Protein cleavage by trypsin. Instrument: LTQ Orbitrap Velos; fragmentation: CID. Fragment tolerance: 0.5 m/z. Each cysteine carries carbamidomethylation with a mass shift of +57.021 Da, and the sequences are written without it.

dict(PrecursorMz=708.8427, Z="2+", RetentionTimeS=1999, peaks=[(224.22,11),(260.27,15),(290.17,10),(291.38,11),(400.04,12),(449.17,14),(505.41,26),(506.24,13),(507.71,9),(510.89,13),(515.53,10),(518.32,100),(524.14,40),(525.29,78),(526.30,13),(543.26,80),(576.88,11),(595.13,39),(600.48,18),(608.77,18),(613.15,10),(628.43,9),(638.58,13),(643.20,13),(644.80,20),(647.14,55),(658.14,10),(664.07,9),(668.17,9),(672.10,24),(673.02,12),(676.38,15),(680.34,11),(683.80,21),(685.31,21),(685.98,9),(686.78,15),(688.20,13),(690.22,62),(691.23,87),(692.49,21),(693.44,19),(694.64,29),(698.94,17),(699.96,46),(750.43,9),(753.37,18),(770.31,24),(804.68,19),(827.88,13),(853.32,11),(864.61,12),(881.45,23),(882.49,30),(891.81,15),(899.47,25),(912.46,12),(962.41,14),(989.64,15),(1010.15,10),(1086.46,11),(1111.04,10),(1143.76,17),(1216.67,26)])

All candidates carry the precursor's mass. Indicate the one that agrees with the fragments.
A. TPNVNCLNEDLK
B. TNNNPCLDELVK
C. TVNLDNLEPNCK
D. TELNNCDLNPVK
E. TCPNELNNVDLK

C, namely TVNLDNLEPNCK.

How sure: confident, 99%
Assigned peaks: 290.17: y2-NH3 | 518.32: y4 | 525.29: b5-H2O | 543.26: b5 | 608.77: y10^2+ | 647.14: y5 | 699.96: p-H2O^2+ | 753.37: b7-NH3 | 770.31: b7 | 881.45: b8-H2O | 882.49: b8-NH3 | 899.47: b8 | 989.64: y8 | 1216.67: y10